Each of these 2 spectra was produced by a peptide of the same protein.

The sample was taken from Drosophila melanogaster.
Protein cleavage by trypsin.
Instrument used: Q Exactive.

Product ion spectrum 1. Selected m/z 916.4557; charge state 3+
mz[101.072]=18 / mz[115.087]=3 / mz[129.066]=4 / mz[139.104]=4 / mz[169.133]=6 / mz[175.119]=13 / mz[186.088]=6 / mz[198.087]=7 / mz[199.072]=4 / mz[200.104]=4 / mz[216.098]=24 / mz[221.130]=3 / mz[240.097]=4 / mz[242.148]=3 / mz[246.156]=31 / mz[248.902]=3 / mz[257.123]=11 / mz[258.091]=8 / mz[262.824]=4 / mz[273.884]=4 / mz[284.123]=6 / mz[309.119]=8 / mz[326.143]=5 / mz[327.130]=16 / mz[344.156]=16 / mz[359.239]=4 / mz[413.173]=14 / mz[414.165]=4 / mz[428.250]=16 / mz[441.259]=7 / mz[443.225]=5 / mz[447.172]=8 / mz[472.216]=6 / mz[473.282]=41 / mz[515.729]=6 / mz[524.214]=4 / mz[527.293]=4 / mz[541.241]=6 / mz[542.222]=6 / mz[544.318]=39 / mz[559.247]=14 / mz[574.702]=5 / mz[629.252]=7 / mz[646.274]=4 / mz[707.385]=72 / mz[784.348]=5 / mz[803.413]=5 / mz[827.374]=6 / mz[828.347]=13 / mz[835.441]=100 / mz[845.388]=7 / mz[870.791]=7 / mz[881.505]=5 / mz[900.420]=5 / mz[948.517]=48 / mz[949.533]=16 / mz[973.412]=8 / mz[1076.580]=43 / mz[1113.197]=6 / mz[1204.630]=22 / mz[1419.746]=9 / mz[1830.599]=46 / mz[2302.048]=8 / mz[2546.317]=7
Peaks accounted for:
y7	835.441
y6	707.385
y8	948.517
y9	1076.580
y4	473.282
y5	544.318
y2	246.156
b2	216.098
y10	1204.630
a1	101.072
b3	344.156
b3-NH3	327.130
b5	559.247
b4-H2O	413.173
y1	175.119
b8-NH3	828.347
internal QQ	257.123
y12	1419.746
b2-H2O	198.087
b6-NH3	629.252
b5-H2O	541.241
internal QG	186.088
b8-H2O	827.374
internal QSQQ	472.216
b5-NH3	542.222
b3-H2O	326.143
b6	646.274
internal QA	200.104
b2-NH3	199.072
y5-NH3	527.293
y3	359.239
b4-NH3	414.165
internal QI	242.148
Match: QSQSQSQAQGLGQSQQQIQYANIAR (99%)

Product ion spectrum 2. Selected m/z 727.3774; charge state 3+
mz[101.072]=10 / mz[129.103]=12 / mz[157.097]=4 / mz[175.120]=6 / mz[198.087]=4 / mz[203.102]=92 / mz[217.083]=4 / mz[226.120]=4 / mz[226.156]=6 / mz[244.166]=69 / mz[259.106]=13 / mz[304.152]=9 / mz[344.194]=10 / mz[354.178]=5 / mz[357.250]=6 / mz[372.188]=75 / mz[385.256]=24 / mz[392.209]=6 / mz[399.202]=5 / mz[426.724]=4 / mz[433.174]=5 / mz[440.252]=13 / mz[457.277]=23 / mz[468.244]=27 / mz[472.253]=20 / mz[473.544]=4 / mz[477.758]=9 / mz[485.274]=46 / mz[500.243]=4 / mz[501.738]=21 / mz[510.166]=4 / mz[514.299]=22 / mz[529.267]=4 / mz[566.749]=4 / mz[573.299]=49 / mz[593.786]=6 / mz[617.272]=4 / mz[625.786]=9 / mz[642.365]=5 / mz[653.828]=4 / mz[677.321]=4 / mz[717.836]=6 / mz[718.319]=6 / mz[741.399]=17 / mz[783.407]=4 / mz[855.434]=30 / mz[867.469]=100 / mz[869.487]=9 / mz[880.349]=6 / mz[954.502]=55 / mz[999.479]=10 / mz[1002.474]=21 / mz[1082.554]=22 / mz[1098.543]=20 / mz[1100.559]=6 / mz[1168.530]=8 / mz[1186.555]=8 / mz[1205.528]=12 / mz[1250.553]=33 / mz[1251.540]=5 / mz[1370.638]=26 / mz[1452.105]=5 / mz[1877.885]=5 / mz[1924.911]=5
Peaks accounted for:
y7	867.469
y8	954.502
internal QEPL	468.244
y3	385.256
y9	1082.554
y4	514.299
b10	1098.543
b9	999.479
Q immonium	101.072
y8^2+	477.758
b7^2+	392.209
y1	175.120
internal PQQ	354.178
y5	642.365
b9^2+	500.243
b8-H2O^2+	426.724
b7	783.407
Match: KAQAQQQSEVQSPQQEPLR (90%)

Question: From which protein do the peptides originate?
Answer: GH11711p (CG17093, Q9VKT1).

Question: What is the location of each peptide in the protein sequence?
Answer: QSQSQSQAQGLGQSQQQIQYANIAR (117-141), KAQAQQQSEVQSPQQEPLR (549-567).

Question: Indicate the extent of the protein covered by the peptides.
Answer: 44 of the 1073 residues, or 4%.